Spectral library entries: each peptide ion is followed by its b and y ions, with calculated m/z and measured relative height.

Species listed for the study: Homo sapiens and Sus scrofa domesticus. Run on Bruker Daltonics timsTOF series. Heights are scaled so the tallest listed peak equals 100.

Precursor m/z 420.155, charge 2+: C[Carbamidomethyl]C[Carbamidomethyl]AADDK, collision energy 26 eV
```text
mz=262.140 int=100 y2
mz=321.069 int=42 b2
mz=377.167 int=49 y3
mz=392.106 int=31 b3
mz=448.204 int=87 y4
mz=463.143 int=17 b4
mz=519.241 int=79 y5
mz=578.170 int=32 b5
mz=679.272 int=73 y6
mz=693.197 int=38 b6
```

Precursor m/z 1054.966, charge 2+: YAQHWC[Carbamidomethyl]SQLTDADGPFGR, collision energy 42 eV
```text
mz=476.262 int=30 y4
mz=500.225 int=17 b4
mz=533.283 int=100 y5
mz=935.422 int=23 y9
mz=1174.510 int=8 b9
mz=1275.557 int=7 b10
mz=1423.627 int=18 y13
```

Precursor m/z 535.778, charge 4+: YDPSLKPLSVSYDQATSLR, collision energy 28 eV
```text
mz=279.098 int=56 b2
mz=288.203 int=44 y2
mz=375.235 int=89 y3
mz=476.283 int=58 y4
mz=547.320 int=100 y5
mz=576.266 int=33 b5
mz=594.319 int=6 b11²⁺
mz=675.378 int=73 y6
mz=704.361 int=54 b6
mz=790.405 int=52 y7
mz=1001.530 int=16 b9
mz=1040.501 int=16 y9
mz=1187.631 int=7 b11
```

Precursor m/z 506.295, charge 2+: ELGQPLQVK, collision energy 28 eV
```text
mz=246.181 int=42 y2
mz=374.240 int=5 y3
mz=487.324 int=62 y4
mz=584.377 int=100 y5
mz=638.351 int=29 b6
mz=712.435 int=21 y6
mz=769.457 int=73 y7
```

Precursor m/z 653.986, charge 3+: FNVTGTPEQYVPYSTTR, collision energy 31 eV
```text
mz=362.685 int=99 y6²⁺
mz=462.235 int=28 b4
mz=464.246 int=84 y4
mz=620.304 int=82 b6
mz=627.310 int=51 y5
mz=717.357 int=50 b7
mz=724.362 int=76 y6
mz=823.431 int=55 y7
mz=846.399 int=100 b8
mz=974.458 int=81 b9
mz=986.494 int=52 y8
mz=1114.553 int=26 y9
mz=1137.521 int=34 b10
```

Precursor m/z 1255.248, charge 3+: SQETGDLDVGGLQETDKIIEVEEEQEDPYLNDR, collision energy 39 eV
```text
mz=446.188 int=22 b4
mz=517.273 int=81 y4
mz=618.237 int=81 b6
mz=731.321 int=34 b7
mz=777.389 int=28 y6
mz=846.348 int=77 b8
mz=882.882 int=52 y14²⁺
mz=892.416 int=84 y7
mz=945.416 int=64 b9
mz=1114.550 int=62 b21²⁺
mz=1179.071 int=31 b22²⁺
mz=1410.165 int=78 y24²⁺
mz=1436.665 int=100 b26²⁺
mz=1494.178 int=90 b27²⁺
```

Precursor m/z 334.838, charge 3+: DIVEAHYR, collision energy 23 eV
```text
mz=238.124 int=39 y3²⁺
mz=273.643 int=35 y4²⁺
mz=338.164 int=53 y5²⁺
mz=338.182 int=43 y2
mz=387.698 int=42 y6²⁺
mz=475.241 int=25 y3
mz=546.278 int=56 y4
mz=675.321 int=100 y5
mz=774.389 int=24 y6
```

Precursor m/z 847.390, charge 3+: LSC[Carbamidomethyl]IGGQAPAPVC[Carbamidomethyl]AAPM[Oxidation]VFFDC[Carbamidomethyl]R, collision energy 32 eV
```text
mz=335.150 int=85 y2
mz=361.154 int=89 b3
mz=450.177 int=58 y3
mz=474.238 int=73 b4
mz=531.260 int=80 b5
mz=544.239 int=10 y8²⁺
mz=597.245 int=90 y4
mz=716.340 int=52 b7
mz=744.313 int=97 y5
mz=787.377 int=53 b8
mz=843.382 int=57 y6
mz=955.467 int=64 b10
mz=1087.470 int=80 y8
mz=1151.588 int=45 b12
mz=1229.544 int=58 y10
mz=1382.656 int=76 b14
mz=1453.693 int=100 b15
```

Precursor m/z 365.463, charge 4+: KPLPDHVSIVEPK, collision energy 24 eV
```text
mz=244.166 int=88 y2
mz=339.239 int=57 b3
mz=344.692 int=100 b6²⁺
mz=373.208 int=20 y3
mz=437.743 int=53 b8²⁺
mz=472.277 int=72 y4
mz=551.319 int=49 b5
mz=585.361 int=54 y5
mz=688.378 int=94 b6
mz=787.446 int=39 b7
mz=874.478 int=22 b8
```

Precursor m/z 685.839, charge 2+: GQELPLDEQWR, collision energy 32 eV
```text
mz=315.130 int=100 b3
mz=428.214 int=30 b4
mz=618.299 int=46 y4
mz=638.351 int=40 b6
mz=733.326 int=45 y5
mz=846.410 int=13 y6
mz=943.463 int=66 y7
mz=1056.547 int=23 y8
mz=1185.590 int=46 y9
```